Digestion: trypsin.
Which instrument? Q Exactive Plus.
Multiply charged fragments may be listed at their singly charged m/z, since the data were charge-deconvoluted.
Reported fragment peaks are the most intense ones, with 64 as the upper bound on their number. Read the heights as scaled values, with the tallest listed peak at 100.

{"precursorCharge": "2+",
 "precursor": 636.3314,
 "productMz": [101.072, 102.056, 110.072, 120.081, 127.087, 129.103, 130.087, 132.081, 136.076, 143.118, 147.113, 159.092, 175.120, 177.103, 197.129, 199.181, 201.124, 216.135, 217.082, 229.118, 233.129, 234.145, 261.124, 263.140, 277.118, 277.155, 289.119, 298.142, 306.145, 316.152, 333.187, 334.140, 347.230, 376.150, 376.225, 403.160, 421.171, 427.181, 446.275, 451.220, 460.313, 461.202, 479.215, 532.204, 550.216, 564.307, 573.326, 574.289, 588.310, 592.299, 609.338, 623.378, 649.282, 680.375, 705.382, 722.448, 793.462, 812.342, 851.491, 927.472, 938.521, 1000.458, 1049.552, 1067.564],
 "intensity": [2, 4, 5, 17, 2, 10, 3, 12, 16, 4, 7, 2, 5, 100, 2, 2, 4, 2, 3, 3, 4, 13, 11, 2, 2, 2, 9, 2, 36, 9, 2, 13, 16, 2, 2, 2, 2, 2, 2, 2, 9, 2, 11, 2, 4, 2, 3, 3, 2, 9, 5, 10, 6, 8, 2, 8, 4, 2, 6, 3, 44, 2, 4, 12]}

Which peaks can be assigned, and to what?
177.103 a1
938.521 y8
306.145 a2
120.081 imm(F)
347.230 y3
136.076 imm(Y)
234.145 y2
334.140 b2
1067.564 y9
479.215 int SEVY
129.103 y1-H2O
623.378 y5
316.152 int SEV
460.313 y4
722.448 y6
147.113 y1
851.491 y7
649.282 b5
201.124 int LS
550.216 b4
1049.552 y9-H2O
102.056 imm(E)
130.087 y1-NH3
229.118 int EV
217.082 int ES
376.225 int VYI
532.204 b4-H2O
277.155 int YI
421.171 b3
263.140 int VY
216.135 y2-H2O
812.342 b6
298.142 int SEV-H2O
403.160 b3-H2O

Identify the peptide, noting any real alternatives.
[Carbamidomethyl]-FESEVYILSK - 85%